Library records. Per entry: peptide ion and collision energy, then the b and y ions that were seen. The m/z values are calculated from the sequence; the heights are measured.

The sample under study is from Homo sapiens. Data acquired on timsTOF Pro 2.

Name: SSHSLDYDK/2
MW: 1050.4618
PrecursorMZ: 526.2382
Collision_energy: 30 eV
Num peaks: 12
262.14 69 y2
312.13 15 b3
399.16 37 b4
425.20 100 y3
512.25 14 b5
540.23 15 y4
627.27 14 b6
653.31 33 y5
740.35 25 y6
790.34 25 b7
877.41 21 y7
905.36 14 b8

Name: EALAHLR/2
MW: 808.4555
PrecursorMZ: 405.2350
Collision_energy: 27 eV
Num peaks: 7
201.09 27 b2
288.20 62 y2
314.17 28 b3
425.26 58 y3
496.30 94 y4
609.38 100 y5
680.42 27 y6

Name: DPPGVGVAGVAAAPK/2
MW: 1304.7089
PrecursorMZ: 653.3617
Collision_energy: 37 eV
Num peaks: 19
213.09 64 b2
244.17 53 y2
310.14 33 b3
315.20 85 y3
367.16 50 b4
386.24 71 y4
466.23 100 b5
523.25 62 b6
556.35 29 y6
613.37 14 y7
622.32 14 b7
684.40 38 y8
693.36 14 b8
750.38 54 b9
783.47 57 y9
840.49 60 y10
849.45 15 b10
996.58 44 y12
1093.64 50 y13

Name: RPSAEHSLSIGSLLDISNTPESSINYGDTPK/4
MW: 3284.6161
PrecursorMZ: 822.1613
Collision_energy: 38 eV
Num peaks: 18
345.21 34 y3
383.19 83 b7^2+
412.23 35 b4
483.24 70 b9^2+
517.26 45 y5
541.26 29 y10^2+
611.81 93 b12^2+
654.31 51 y12^2+
668.35 54 b13^2+
680.33 49 y6
724.90 63 b14^2+
782.41 100 b15^2+
794.37 12 y7
878.45 39 b8
882.47 43 b17^2+
990.01 37 b19^2+
1032.51 12 y19^2+
1081.52 32 y10

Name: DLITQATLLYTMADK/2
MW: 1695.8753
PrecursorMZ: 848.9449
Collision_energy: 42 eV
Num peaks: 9
229.12 76 b2
342.20 63 b3
443.25 100 b4
464.22 19 y4
565.27 81 y5
642.35 98 b6
841.41 46 y7
954.50 36 y8
1254.64 34 y11

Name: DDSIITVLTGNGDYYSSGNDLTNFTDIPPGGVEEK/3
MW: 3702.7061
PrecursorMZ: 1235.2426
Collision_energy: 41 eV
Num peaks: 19
276.16 15 y2
318.09 20 b3
405.20 31 y3
406.71 34 y8^2+
431.18 21 b4
544.26 40 b5
571.29 38 y11^2+
645.31 17 b6
715.36 16 y7
744.38 19 b7
752.37 30 y14^2+
812.41 100 y8
857.46 26 b8
925.50 29 y9
951.96 6 y18^2+
958.51 8 b9
995.47 6 y19^2+
1015.53 12 b10
1040.53 6 y10